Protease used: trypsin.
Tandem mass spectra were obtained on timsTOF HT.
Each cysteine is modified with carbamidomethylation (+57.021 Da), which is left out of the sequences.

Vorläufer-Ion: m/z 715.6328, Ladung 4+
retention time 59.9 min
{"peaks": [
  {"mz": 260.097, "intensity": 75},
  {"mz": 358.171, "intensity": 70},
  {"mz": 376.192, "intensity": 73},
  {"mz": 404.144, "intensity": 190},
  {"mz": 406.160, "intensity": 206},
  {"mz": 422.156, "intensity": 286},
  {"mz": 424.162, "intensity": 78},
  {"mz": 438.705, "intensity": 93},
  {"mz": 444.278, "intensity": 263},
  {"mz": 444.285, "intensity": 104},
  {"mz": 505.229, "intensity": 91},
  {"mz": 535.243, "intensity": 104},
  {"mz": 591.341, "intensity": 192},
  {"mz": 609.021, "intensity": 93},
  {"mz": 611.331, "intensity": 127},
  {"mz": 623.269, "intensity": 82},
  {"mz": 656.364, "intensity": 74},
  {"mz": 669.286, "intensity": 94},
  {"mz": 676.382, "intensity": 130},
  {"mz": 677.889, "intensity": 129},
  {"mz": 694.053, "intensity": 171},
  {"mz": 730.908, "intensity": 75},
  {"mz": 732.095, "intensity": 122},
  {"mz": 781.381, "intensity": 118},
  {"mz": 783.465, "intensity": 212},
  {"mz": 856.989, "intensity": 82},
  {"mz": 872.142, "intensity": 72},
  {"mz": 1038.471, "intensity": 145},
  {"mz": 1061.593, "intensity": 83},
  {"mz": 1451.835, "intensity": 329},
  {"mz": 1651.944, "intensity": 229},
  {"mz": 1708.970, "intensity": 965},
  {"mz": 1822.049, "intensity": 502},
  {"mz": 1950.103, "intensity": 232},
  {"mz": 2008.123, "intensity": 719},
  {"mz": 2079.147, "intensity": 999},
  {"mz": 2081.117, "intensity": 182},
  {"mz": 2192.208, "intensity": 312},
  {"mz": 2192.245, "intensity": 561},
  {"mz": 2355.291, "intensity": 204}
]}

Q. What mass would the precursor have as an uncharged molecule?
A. 2858.502 Da, the result of (m/z minus 1.00728) times 4.

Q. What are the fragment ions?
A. 444.285: y4, 591.341: y5, 1061.593: y9, 1451.835: y12, 1651.944: y14, 1708.970: y15, 1822.049: y16, 2008.123: y18, 2079.147: y19, 2192.245: y20, 2355.291: y21, 376.192: b3, 505.229: b4, 781.381: b6, 1038.471: b9, 358.171: b3-H2O, 404.144: int(EEY-H2O), 406.160: int(FEE), 422.156: int(EEY), 535.243: int(EEYL)

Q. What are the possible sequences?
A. VFEEYLAGELGSLVYKDNKIFPSIK
ID confidence: 0.99
Other contenders: none

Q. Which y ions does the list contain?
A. y4, y5, y9, y12, y14, y15, y16, y18, y19, y20 and y21.

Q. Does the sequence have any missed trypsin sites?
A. Yes, 2: after K16 and K19.

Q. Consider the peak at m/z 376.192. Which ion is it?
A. The ion b3 gives the peak at m/z 376.192; it corresponds to the first 3 residues (VFE), charge 1+.